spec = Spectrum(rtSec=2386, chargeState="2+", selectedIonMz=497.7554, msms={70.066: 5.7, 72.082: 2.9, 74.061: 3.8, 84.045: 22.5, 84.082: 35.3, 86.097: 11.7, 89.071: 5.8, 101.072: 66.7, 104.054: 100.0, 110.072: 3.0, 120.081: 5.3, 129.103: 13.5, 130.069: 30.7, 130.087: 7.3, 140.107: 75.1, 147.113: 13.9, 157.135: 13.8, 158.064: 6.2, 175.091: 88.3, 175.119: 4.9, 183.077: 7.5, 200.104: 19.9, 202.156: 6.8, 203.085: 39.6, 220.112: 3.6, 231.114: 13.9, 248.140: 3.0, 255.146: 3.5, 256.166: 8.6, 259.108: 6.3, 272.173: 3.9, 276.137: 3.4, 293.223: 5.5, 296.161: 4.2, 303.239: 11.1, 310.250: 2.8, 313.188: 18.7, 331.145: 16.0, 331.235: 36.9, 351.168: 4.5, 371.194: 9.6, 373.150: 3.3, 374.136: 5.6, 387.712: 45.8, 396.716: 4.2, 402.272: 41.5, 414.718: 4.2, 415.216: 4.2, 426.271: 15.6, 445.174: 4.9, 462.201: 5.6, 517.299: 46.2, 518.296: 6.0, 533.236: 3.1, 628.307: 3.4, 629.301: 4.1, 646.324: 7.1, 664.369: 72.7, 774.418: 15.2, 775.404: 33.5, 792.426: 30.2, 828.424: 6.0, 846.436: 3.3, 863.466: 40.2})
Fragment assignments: 84.045: Q-NH3 immonium | 84.082: K-NH3 immonium | 101.072: Q immonium | 104.054: M immonium | 120.081: F immonium | 129.103: y1-H2O | 130.087: y1-NH3 | 147.113: y1 | 175.091: a2 | 200.104: int(AQ) | 203.085: b2 | 248.140: int(QF-CO) | 256.166: int(AK(prop)) | 276.137: int(QF) | 331.145: b3 | 331.235: y2 | 371.194: int(DAK(prop)) | 387.712: y6-H2O++ | 396.716: y6++ | 402.272: y3 | 462.201: int(AQFD) | 517.299: y4 | 664.369: y5 | 774.418: y6-H2O | 775.404: y6-NH3 | 792.426: y6 | 846.436: y7-NH3 | 863.466: y7
Putative peptide: MAQFDAK(prop)K 90%
Matched intensity: 72%; Backbone bonds with an ion: 7 of 7; Protein match: Elongation factor 1-gamma (EEF1G, P26641); Location: 213-220; Species: Homo sapiens; Observed mass: 993.496 Da

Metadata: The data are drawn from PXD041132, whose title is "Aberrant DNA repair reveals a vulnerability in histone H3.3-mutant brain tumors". The biological source of the sample is Homo sapiens. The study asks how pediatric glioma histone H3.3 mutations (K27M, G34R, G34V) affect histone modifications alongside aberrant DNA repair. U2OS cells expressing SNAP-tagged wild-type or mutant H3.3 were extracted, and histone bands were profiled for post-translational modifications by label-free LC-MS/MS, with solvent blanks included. Total extracts run on SDS-PAGE; histone and SNAP-H3.3 bands excised, propionylated, trypsin digested, C8 StageTip cleaned; C18 nanoLC 50-min gradient, Q Exactive HF DDA top10. The sample: strain: U2OS; material: cells (histone gel bands from total extract). Protease used: trypsin. Instrument: Q Exactive HF (fragmentation by HCD).